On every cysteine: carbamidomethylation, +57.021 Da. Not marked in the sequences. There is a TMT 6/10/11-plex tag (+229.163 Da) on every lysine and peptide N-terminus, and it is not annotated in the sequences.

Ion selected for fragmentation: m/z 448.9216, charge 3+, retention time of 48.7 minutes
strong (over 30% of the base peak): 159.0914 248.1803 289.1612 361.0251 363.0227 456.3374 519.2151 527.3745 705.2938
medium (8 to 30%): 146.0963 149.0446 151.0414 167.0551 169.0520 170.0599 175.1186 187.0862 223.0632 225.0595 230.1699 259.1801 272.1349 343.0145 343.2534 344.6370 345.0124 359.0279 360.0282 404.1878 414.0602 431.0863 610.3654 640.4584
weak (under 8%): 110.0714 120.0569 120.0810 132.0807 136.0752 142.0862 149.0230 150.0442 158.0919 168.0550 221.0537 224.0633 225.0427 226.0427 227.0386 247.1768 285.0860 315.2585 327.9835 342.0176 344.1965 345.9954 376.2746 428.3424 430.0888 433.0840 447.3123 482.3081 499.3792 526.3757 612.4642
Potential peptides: {"LIALWDDNR": 0.99}
Mods: only the fixed ones
Chemical formula: C58[13C]4H98N15[15N]O17
Calculated mass: 1343.7400 Da
Precursor error: +2.2 ppm
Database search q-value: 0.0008
Protein: Transketolase (tkt, A0A6P1ZK50)
Residues: 181-189
Measured neutral mass: 1343.743 Da
Residues whose order the peaks leave open: none
Annotation: y1-17 at 158.0919, W immonium at 159.0914, y1 at 175.1186, whole tag at 230.1699, y2-17 at 272.1349, y2 at 289.1612, a1 at 315.2585, b1 at 343.2534, y5-17^2 at 344.6370, y3 at 404.1878, a2 at 428.3424, b2 at 456.3374, a3 at 499.3792, y4 at 519.2151, b3 at 527.3745, a4 at 612.4642, b4 at 640.4584, y5 at 705.2938

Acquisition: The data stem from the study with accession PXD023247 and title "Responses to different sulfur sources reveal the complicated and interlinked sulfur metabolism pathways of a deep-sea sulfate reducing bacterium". Organism: Oceanidesulfovibrio marinus. Sample details: run type: fraction series; strain: CS1; material: cells. The peptides result from digestion with trypsin. The instrument was Q Exactive Plus, and the fragmentation method was HCD.